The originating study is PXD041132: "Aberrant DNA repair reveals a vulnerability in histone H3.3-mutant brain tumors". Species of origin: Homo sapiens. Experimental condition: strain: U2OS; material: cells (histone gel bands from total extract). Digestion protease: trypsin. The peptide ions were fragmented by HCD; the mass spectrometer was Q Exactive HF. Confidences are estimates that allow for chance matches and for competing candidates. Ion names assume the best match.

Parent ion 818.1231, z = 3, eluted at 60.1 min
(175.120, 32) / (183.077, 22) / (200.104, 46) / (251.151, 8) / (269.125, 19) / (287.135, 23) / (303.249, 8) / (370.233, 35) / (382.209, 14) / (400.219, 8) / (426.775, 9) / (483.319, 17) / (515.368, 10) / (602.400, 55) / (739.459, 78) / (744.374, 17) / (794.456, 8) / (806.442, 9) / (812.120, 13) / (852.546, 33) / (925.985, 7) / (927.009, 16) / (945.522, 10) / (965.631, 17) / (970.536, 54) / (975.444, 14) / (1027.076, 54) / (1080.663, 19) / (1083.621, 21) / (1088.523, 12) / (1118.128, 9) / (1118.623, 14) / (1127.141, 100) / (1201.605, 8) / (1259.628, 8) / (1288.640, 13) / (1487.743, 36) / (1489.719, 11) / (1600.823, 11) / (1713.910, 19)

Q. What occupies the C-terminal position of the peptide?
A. It is arginine (R).

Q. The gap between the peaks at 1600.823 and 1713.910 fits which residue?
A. For a gap of 113.087, the match is leucine or isoleucine (L/I), with residue mass 113.084.

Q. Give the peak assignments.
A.
175.120: y1 +R
515.368: y4 +IVK
602.400: y5 +S
739.459: y6 +H
370.233: y6^2
852.546: y7 +L
426.775: y7^2
965.631: y8 +I
483.319: y8^2
1080.663: y9 +D
970.536: y17^2
1027.076: y18^2 +L
1083.621: y19^2 +L
1127.141: y20^2 +S
200.104: b2 +AQ
287.135: b3 +S
400.219: b4 +L
1259.628: b12
1487.743: b14 +ID
744.374: b14^2
1600.823: b15 +I
1713.910: b16 +L
925.985: b17^2 +H
1118.128: y20-H2O^2
1118.623: y20-NH3^2
183.077: b2-NH3
269.125: b3-H2O
382.209: b4-H2O
812.120: parent-H2O^3
251.151: internal LH

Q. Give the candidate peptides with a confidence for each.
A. AQSLLSTDREASIDILHSIVKR
Match confidence: 99%
Competing matches: none close

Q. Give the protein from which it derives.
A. 26S proteasome non-ATPase regulatory subunit 11 (PSMD11, O00231), residues 12 to 33.

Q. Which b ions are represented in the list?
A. b2, b3, b4, b12, b14, b15, b16 and b17.